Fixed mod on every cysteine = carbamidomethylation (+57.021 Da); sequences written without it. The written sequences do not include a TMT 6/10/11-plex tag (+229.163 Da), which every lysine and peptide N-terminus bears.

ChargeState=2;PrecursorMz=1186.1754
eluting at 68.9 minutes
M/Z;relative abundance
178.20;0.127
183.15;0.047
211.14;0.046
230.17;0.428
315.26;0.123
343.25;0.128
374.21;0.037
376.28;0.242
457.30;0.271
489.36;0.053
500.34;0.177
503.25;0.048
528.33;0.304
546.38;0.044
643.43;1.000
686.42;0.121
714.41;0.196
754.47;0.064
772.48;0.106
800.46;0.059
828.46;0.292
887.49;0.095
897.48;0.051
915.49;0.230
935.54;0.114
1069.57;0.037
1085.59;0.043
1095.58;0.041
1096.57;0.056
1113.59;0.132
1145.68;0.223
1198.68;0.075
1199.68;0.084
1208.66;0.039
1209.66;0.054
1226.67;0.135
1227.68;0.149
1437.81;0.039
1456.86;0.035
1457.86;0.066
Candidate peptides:
1. INAWNSPTLPIYEPGLK	0.99
Mods: only the fixed ones; Theoretical neutral mass: 2370.3353 Da; Intensity explained: 95%; Protein's organism: Mus musculus; Residues the ladder does not order: P7-T8, P10-I11
Peak identities: 376.28 y1, 489.36 y2, 546.38 y3, 643.43 y4, 772.48 y5, 935.54 y6, 1145.68 y8, 1456.86 y11, 343.25 b1, 457.30 b2, 528.33 b3, 714.41 b4, 828.46 b5, 915.49 b6, 1113.59 b8, 1226.67 b9, 754.47 y5-H2O, 897.48 b6-H2O, 1095.58 b8-H2O, 1096.57 b8-NH3, 1208.66 b9-H2O, 315.26 a1, 500.34 a3, 686.42 a4, 800.46 a5, 887.49 a6, 1085.59 a8, 1198.68 a9, 183.15 int(LP-CO), 211.14 int(LP), 374.21 int(PIY), 503.25 int(PIYE), 230.17 whole tag, 1199.68 a9 iso1, 1209.66 b9-H2O iso1, 1227.68 b9 iso1

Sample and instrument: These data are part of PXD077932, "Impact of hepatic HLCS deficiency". Organism(s): Mus musculus. Conditions of this sample: run type: fraction series; material: liver; genotype: Hlcs floxed; time: 24 h fasted; tmt mix: eGFP-injected control and iCre-injected Hlcs liver knockout; fraction: 11. Protease for the digest: trypsin. Instrument: Orbitrap Fusion Lumos, HCD.